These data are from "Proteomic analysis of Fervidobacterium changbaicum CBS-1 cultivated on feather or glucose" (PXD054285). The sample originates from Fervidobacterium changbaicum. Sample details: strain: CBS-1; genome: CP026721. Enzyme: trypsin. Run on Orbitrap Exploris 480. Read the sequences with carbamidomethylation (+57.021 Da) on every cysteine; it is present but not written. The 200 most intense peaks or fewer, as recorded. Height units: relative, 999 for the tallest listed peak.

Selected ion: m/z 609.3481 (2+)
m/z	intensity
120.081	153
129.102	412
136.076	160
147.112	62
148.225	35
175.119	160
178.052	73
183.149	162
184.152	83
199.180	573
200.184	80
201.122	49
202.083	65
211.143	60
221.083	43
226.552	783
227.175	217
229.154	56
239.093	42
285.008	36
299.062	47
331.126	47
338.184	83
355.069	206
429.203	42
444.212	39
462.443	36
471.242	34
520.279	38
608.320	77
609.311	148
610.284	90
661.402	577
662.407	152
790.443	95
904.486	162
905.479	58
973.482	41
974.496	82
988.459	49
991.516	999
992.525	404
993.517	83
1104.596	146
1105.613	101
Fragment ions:
y1: 175.12
y2: 338.18
y5: 661.40
y6: 790.44
y7: 904.49
y8: 991.52
y9: 1104.60
b2: 227.18
y8-17: 974.50
a2: 199.18
PL-28 internal: 183.15
LS internal: 201.12
SN internal: 202.08
PL internal: 211.14
SNE internal: 331.13
imm Y: 136.08
a2 13C: 200.18
y5 13C: 662.41
y8 13C: 992.53
Ranking:
* ILSNEPLLYR (prob. 0.99)
Mods: none
Elemental formula: C56H92N14O16
Bond coverage: 7 of 9
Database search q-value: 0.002
Order not shown by the fragments: P6-L8